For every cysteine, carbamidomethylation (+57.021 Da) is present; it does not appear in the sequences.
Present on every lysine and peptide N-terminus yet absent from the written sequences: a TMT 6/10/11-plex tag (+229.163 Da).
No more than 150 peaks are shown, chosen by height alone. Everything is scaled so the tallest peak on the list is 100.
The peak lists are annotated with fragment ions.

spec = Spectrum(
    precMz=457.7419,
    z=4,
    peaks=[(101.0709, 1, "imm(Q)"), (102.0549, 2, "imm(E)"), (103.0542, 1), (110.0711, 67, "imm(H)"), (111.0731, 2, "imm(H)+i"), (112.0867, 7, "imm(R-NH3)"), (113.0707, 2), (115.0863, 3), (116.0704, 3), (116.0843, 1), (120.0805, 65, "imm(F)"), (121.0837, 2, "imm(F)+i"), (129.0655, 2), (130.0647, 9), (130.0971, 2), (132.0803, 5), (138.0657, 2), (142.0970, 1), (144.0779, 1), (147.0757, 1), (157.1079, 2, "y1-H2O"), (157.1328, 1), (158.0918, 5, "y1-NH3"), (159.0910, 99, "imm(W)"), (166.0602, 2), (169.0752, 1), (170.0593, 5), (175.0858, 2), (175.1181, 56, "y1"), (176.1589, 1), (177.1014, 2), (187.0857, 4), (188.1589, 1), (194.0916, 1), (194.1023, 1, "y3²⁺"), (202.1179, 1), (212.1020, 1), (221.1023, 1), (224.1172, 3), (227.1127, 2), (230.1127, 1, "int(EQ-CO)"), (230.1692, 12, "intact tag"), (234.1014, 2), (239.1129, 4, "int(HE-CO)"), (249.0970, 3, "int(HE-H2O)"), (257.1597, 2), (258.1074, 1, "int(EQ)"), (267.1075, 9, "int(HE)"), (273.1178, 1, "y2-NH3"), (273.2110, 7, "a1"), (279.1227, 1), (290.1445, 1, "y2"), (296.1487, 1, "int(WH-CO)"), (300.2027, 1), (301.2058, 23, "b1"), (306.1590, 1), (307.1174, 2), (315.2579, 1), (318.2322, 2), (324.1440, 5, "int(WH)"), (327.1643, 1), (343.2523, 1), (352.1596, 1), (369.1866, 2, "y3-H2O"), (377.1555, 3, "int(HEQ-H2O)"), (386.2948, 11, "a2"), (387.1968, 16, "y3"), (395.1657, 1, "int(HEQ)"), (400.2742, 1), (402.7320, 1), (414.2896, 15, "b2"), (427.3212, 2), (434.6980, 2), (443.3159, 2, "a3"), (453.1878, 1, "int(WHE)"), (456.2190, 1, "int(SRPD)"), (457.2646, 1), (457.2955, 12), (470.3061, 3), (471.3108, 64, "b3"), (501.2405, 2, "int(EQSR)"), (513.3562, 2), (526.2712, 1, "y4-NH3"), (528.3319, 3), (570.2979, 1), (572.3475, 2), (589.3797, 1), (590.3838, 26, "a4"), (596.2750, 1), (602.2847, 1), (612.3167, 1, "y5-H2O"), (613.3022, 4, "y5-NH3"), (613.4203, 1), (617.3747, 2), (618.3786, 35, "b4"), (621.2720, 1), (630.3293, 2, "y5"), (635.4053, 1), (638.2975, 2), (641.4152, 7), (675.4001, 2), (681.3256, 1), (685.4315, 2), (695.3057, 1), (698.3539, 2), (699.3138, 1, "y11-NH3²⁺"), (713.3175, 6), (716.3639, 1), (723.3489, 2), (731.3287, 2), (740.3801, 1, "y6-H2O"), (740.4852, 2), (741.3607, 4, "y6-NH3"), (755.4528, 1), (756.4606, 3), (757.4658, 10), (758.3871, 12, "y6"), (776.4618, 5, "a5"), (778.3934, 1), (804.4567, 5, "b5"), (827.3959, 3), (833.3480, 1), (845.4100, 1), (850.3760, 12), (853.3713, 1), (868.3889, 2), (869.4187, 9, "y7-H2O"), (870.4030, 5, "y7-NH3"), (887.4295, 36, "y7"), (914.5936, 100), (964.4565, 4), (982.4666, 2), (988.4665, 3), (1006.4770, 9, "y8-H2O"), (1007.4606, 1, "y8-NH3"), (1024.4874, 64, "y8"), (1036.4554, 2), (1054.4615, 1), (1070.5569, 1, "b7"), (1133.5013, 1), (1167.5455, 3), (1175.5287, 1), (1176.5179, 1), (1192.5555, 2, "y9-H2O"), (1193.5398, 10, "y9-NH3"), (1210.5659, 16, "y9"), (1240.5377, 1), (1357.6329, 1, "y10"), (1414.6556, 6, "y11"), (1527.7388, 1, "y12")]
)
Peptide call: AIGFWHEQSRPDR
ID confidence: moderate
Competing matches: ALGFWHEQSRPDR, very weak
Mass alone cannot separate the I and L versions.
Measured neutral mass: 1826.938 Da

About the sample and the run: Source organism: Nematostella vectensis. Sample conditions: material: decellularized mesoglea (extracellular matrix). Digestion was done with trypsin. MS/MS acquired on Q Exactive.